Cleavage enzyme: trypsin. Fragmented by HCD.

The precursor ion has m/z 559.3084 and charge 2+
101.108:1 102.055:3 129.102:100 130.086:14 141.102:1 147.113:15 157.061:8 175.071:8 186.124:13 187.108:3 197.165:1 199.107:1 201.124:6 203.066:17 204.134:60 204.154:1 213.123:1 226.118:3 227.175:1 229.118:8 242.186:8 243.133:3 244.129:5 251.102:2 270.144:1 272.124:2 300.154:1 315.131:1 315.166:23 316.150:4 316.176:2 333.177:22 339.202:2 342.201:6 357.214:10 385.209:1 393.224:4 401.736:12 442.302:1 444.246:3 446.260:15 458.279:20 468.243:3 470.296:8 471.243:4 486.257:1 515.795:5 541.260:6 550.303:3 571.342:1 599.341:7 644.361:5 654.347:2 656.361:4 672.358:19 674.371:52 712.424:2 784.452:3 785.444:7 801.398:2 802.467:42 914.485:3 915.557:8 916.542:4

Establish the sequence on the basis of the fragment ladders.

The 2+ precursor at m/z 559.3084 corresponds to a neutral mass of 1116.602 Da.

The y ladder begins at 19.018 (water plus a proton) and is read from the C-terminus:
y1 147.113: +128.095 = K
y2 204.134: +57.021 = G
y3 333.177: +129.043 = E
y4 446.260: +113.083 = L/I
y6 674.371: +228.111 = possibly D + L/I, or E + V, or M + P (order not shown)
y7 802.467: +128.096 = K
y8 915.557: +113.090 = L/I
Last y ion to whole peptide (MH+): 202.05 = possibly D + S (order not shown)

In the b series, reading runs from the N-terminus and begins at a proton (1.007):
b2 203.066: +202.059 = possibly A + M, or C + V, or D + S (order not shown)
b3 316.150: +113.084 = L/I
b4 444.246: +128.096 = K
b6 672.358: +228.112 = possibly D + L/I, or E + V, or M + P (order not shown)
b7 785.444: +113.086 = L/I
b8 914.485: +129.041 = E
End of the b ladder to MH+ - H2O: 185.11 = possibly G + K (order not shown)

Result: <202.059>LK<228.112>LEGK, incomplete where a mass is shown. Read L as L or I.

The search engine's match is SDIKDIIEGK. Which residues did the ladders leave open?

202.059 Da is SD, whose residues add up to 202.059.
228.112 Da is DI, whose residues add up to 228.111.
Total: 1116.603 Da calculated, 1116.602 Da from the precursor.

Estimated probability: 99%
Peak assignments: imm(K) = 101.108, imm(E) = 102.055, y1-H2O = 129.102, y1-NH3 = 130.086, y1 = 147.113, a2 = 175.071, y2-H2O = 186.124, y2-NH3 = 187.108, internal DI-CO = 201.124, b2 = 203.066, y2 = 204.134, internal II = 227.175, internal DI = 229.118, internal IK = 242.186, internal IE = 243.133, internal KD = 244.129, internal IEG = 300.154, y3-H2O = 315.166, b3 = 316.150, y3 = 333.177, internal DII = 342.201, internal DIK = 357.214, b7++ = 393.224, y7++ = 401.736, b4 = 444.246, y4 = 446.260, y8++ = 458.279, internal IKDI = 470.296, internal DIIE = 471.243, b9++ = 486.257, y9++ = 515.795, b5-H2O = 541.260, precursor-H2O++ = 550.303, a6 = 644.361, b6-H2O = 654.347, y6-H2O = 656.361, b6 = 672.358, y6 = 674.371, y7-H2O = 784.452, b7 = 785.444, y7 = 802.467, b8 = 914.485, y8 = 915.557